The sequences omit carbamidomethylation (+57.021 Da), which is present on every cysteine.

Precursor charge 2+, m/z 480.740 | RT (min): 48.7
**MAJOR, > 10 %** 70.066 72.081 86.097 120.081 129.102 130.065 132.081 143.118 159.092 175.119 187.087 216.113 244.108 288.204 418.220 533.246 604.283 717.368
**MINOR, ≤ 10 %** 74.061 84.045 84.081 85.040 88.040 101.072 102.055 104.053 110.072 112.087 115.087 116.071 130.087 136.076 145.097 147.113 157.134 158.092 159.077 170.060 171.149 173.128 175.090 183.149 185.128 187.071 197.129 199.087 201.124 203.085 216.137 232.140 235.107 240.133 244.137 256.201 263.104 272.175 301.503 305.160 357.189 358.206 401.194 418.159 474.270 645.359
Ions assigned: 86.097 [imm(L/I)], 88.040 [imm(D)], 112.087 [imm(R-NH3)], 157.134 [int(LA-CO)], 158.092 [y1-NH3], 159.077 [int(AD-CO)], 159.092 [imm(W)], 175.119 [y1], 185.128 [int(LA)], 187.071 [int(AD)], 216.113 [a2], 244.108 [b2], 357.189 [b3], 401.194 [y3-NH3], 418.220 [y3], 533.246 [y4], 604.283 [y5], 717.368 [y6]
Ranking:
  GWLADGWR (firm, 98%)
PTMs: none; Bond coverage: 5 of 7; Measured neutral mass: 959.465 Da; Residues whose order the peaks leave open: G1-W2, G6-W7

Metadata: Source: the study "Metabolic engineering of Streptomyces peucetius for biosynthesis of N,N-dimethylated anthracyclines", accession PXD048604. Species sampled: Streptomyces peucetius subsp. caesius. Digested with trypsin. Instrument: Q Exactive HF, HCD.